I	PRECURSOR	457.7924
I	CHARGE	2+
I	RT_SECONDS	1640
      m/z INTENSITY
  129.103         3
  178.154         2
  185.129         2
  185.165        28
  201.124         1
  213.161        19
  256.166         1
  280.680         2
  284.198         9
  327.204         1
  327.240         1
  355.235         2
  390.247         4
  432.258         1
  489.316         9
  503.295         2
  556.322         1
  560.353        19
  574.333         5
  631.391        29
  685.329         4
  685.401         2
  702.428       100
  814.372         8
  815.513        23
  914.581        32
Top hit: VLAAAVSRK
Certainty: 0.99
PTMs: none | Precursor error: -0.7 ppm | Matched intensity: 92% | Cleavages seen: 6 of 8 | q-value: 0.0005
Matched peaks: [(702.428, "y7+"), (914.581, "parent+"), (631.391, "y6+"), (185.165, "a2+"), (815.513, "y8+"), (213.161, "b2+"), (560.353, "y5+"), (489.316, "y4+"), (284.198, "b3+"), (390.247, "y3+"), (129.103, "y1-H2O+"), (355.235, "b4+"), (685.401, "y7-NH3+"), (185.129, "internal LA"), (280.680, "y5++"), (256.166, "internal LAA"), (327.240, "a4+"), (327.204, "internal LAAA")]

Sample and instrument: The sample is from Homo sapiens. The sample: strain: ECN90 beta-cell line; material: pancreatic beta cells; treatment: interferon-alpha; fraction: odd HPLC fractions pool. Data were acquired on peptides that had not been treated with a protease. Acquisition was done on Q Exactive HF.